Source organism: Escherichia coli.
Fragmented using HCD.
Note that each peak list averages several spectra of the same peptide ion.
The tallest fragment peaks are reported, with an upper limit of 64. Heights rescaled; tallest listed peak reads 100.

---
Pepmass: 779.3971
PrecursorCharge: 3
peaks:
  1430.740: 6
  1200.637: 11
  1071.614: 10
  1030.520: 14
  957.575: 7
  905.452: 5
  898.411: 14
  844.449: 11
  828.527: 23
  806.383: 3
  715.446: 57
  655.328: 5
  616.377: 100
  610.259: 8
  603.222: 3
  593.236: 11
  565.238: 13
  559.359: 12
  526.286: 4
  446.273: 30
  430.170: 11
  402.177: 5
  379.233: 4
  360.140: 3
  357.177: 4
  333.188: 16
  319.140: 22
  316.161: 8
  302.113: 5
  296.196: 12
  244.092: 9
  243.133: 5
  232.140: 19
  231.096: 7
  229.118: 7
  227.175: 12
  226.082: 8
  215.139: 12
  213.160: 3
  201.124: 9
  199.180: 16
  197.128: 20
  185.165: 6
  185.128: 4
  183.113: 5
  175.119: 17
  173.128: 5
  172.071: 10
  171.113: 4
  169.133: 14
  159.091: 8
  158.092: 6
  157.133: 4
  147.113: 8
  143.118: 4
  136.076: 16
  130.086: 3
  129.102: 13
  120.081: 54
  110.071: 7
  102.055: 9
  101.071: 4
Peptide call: NGFAGYPVVTEEN(deam)ELVGIITGR (confidence 0.90); N(deam)GFAGYPVVTEENELVGIITGR (confidence 0.05)
Elemental formula: C104H162N26O35 | Residues the ladder does not order: N1-G2, A4-Y6, P7-V8, T10-N13
Assigned peaks for the first candidate: 102.055 immonium E; 120.081 immonium F; 136.076 immonium Y; 143.118 internal GI-CO; 158.092 y1-NH3+; 169.133 internal PV-CO; 171.113 internal GI; 172.071 b2+; 173.128 internal VT-CO; 175.119 y1+; 183.113 internal VT-H2O; 185.165 internal LV-CO; 197.128 internal PV; 199.180 internal II-CO; 201.124 internal VT; 213.160 internal LV; 215.139 internal IT; 227.175 internal II; 231.096 internal TE; 232.140 y2+; 243.133 internal EL; 296.196 internal PVV; 302.113 b3-NH3+; 316.161 y3-NH3+; 319.140 b3+; 333.188 y3+; 360.140 internal TEE; 430.170 b5-NH3+; 446.273 y4+; 526.286 internal PVVTE; 559.359 y5+; 593.236 b6-NH3+; 610.259 b6+; 616.377 y6+; 655.328 internal PVVTEE; 715.446 y7+; 806.383 b8+; 828.527 y8+; 905.452 b9+; 957.575 y9+